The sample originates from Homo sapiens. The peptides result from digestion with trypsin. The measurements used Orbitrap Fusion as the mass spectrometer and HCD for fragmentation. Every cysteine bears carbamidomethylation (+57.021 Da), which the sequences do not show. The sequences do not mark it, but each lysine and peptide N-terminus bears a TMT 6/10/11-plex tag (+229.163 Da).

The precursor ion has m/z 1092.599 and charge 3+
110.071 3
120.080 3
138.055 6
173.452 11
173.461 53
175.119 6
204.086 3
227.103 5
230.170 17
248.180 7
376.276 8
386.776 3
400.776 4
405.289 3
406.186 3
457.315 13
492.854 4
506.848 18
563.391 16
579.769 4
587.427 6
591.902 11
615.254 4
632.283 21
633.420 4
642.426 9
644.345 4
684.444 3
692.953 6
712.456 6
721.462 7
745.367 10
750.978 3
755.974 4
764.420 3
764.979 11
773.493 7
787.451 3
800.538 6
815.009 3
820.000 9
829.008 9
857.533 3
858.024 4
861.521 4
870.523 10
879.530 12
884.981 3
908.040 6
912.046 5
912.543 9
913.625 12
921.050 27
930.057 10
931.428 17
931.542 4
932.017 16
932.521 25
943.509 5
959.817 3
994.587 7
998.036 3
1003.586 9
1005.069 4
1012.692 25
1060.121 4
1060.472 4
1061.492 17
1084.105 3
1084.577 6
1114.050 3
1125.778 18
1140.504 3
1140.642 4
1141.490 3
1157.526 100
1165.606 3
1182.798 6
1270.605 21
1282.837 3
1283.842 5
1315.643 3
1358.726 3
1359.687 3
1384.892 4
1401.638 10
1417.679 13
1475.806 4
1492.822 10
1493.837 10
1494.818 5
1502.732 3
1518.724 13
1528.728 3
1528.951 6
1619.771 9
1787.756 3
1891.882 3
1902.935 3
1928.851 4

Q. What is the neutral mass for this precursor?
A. First m/z − 1.00728, then × 3: 3274.775 Da.

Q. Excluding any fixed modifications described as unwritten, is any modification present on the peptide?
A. The answer is no.

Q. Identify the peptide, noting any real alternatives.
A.
- KNVLVIGTTGSQTTFLPEGELPECAR | very strong

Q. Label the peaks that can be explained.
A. 120.08 (imm. F), 175.12 (y1), 227.10 (internal-PE), 230.17 (intact tag), 400.78 (b3^2+), 406.19 (y3), 457.32 (b4^2+), 506.85 (b5^2+), 563.39 (b6^2+), 587.43 (b1), 591.90 (b7^2+), 615.25 (y5-NH3), 632.28 (y5), 633.42 (b8-H2O^2+), 642.43 (b8^2+), 684.44 (b2-NH3), 692.95 (b9^2+), 712.46 (b10-H2O^2+), 721.46 (b10^2+), 745.37 (y6), 755.97 (b11-H2O^2+), 764.98 (b11^2+), 800.54 (b3), 820.00 (b12-H2O^2+), 829.01 (b12^2+), 870.52 (b13-H2O^2+), 879.53 (b13^2+), 913.63 (b4), 921.05 (b14-H2O^2+), 930.06 (b14^2+), 931.43 (y8), 994.59 (b15-H2O^2+), 1003.59 (b15^2+), 1012.69 (b5), 1060.12 (b16^2+), 1060.47 (y9), 1125.78 (b6), 1140.50 (y10-NH3), 1157.53 (y10), 1182.80 (b7), 1270.61 (y11), 1283.84 (b8), 1384.89 (b9), 1417.68 (y12), 1518.72 (y13), 1528.95 (b11), 1619.77 (y14), 1891.88 (y17)

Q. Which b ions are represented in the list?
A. b1, b3, b4, b5, b6, b7, b8, b9, b10, b11, b12, b13, b14, b15 and b16.